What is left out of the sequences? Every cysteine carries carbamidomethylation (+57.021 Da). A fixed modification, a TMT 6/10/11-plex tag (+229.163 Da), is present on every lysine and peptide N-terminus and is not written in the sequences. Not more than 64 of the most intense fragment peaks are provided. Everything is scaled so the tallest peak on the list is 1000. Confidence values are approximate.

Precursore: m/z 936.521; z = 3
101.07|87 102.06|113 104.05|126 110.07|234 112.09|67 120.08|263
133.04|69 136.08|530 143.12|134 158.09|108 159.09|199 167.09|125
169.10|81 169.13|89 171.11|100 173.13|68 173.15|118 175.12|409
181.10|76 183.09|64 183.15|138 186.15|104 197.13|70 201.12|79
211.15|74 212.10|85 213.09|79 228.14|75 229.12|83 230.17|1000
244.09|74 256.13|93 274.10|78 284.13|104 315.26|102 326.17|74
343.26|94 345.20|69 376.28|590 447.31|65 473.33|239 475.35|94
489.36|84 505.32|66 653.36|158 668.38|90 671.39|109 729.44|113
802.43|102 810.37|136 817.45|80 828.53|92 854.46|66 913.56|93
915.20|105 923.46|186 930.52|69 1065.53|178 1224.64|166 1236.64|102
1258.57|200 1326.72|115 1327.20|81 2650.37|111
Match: TTPSIIAYM(+15.99)EDGEILVGAPAKR via the M+1 peak
Match probability: 0.40
Annotation: 102.06 is imm(E), 104.05 is imm(M), 112.09 is imm(R-NH3), 136.08 is imm(Y), 158.09 is y1-NH3+, 175.12 is y1+, 230.17 is cleaved tag, 729.44 is b5+, 828.53 is y6+, 913.56 is b7+, 930.52 is precursor-NH3+++

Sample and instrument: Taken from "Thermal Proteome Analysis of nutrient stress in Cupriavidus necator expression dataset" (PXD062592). The sample was prepared from Cupriavidus necator H16. The sample: strain: H16; material: cells. Digested with trypsin. The spectra were recorded on Q Exactive. Fragment m/z values are singly charged equivalents where a charge could be assigned, and as recorded otherwise.